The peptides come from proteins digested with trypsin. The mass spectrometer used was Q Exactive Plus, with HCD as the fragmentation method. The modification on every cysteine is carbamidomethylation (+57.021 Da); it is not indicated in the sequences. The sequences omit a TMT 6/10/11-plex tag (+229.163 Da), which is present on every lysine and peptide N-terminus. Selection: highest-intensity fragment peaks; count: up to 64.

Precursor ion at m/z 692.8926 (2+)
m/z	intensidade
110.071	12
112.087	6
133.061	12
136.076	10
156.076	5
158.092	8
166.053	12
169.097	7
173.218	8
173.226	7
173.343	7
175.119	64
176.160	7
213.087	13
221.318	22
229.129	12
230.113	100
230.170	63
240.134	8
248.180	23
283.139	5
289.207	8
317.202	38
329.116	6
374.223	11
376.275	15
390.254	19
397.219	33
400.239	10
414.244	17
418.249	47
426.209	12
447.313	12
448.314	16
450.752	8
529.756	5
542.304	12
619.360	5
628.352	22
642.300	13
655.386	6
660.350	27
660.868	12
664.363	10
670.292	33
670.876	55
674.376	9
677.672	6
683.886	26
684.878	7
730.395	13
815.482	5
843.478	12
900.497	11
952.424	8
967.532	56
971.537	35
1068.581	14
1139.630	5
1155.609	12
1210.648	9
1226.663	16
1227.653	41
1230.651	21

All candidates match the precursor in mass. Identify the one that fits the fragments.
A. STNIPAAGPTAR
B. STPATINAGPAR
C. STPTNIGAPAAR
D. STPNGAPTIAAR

Answer C: STPTNIGAPAAR. Matched b and y ions stand at 7 for A, 7 for B, 14 for C and 7 for D.

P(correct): 99%
Ions assigned:
y1: 175.12
y4: 414.24
y6: 542.30
y7: 655.39
y10: 967.53
b1: 317.20
b2: 418.25
b5: 730.40
b6: 843.48
b7: 900.50
b8: 971.54
b9: 1068.58
b10: 1139.63
b11: 1210.65
y1-NH3: 158.09
y2-NH3: 229.13
y4-NH3: 397.22
b2-H2O: 400.24
a1: 289.21
a2: 390.25
a6: 815.48
p-H2O(2+): 683.89
internal APA: 240.13
imm. R-NH3: 112.09
cleaved tag: 230.17